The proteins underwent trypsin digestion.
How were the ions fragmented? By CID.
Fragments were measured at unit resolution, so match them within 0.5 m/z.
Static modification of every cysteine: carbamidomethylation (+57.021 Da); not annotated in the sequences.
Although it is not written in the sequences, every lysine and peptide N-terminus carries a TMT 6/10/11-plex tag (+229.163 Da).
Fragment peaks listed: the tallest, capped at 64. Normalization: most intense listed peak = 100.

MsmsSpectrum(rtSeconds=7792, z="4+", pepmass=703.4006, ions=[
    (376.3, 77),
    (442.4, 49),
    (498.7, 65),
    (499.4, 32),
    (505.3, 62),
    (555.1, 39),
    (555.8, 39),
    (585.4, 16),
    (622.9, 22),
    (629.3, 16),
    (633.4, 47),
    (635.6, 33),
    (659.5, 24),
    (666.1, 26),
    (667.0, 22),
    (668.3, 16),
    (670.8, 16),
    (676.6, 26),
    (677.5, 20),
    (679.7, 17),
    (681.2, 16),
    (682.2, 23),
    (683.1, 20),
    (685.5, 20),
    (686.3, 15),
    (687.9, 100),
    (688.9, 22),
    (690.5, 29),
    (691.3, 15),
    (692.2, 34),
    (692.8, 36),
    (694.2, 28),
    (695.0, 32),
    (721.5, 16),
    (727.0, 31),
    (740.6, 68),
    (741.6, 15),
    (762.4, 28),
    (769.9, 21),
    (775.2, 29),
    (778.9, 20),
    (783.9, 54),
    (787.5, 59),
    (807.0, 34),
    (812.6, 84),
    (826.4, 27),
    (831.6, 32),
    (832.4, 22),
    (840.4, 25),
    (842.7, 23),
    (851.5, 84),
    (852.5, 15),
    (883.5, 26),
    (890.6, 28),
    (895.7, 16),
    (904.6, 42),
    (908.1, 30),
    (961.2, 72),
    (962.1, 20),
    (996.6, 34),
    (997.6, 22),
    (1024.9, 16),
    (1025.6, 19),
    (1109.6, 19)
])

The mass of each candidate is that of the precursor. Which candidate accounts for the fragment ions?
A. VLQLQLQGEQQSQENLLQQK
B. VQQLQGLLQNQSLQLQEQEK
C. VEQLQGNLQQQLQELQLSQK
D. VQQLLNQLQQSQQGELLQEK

B fits best. Per candidate, the matched b and y ions number 5 for A, 15 for B, 2 for C and 5 for D.

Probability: 99%
Peak annotations:
y1 376.3
y2 505.3
y3 633.4
y4 762.4
y5 890.6
y8++ 622.9
y11++ 787.5
y12++ 851.5
y13++ 908.1
b3 585.4
b5 826.4
b6 883.5
b7 996.6
b8 1109.6
b10++ 676.6
b11++ 740.6
b12++ 783.9
b13++ 840.4
b14++ 904.6
b15++ 961.2
b13-H2O++ 831.6
b14-H2O++ 895.7
b7 isotope 997.6